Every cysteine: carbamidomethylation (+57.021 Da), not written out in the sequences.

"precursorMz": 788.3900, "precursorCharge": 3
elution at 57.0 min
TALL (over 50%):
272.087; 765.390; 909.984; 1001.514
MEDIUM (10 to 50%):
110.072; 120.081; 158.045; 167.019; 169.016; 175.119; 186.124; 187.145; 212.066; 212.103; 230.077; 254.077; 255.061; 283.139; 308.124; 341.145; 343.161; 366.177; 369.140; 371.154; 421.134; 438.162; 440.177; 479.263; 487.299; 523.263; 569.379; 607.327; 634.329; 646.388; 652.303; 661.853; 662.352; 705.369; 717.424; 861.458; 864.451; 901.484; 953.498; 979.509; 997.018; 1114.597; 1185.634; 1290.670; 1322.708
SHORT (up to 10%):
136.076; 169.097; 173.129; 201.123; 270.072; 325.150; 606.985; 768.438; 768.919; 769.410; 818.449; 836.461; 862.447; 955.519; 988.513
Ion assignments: 110.072 Imm-H | 120.081 Imm-F | 158.045 b1 | 175.119 y1 | 212.103 internal PGG | 254.077 b2-H2O | 255.061 b2-NH3 | 272.087 b2 | 283.139 internal PGGA | 343.161 a3 | 371.154 b3 | 440.177 b4-H2O | 479.263 internal HVLE | 523.263 y5 | 652.303 y6 | 661.853 y12++ | 662.352 y12++ 13C | 765.390 y7 | 768.919 y14++ | 861.458 y17++ | 864.451 y8 | 909.984 y18++ | 953.498 y19++ | 988.513 y20-NH3++ | 997.018 y20++ | 1001.514 y9 | 1114.597 y10 | 1185.634 y11 | 1322.708 y12
Ranking:
1. [Acetyl]-DNVSSPGGATIHALHVLESGGFR, 0.90
Mods: acetylation on the N-terminus | Chemical formula: C102H159N31O34 | Precursor error: -7.8 ppm | Bonds covered: 16 of 22 | Neutral mass: 2362.148 Da

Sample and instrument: Derived from Homo sapiens. Digestion enzyme: trypsin. Frag. method: HCD.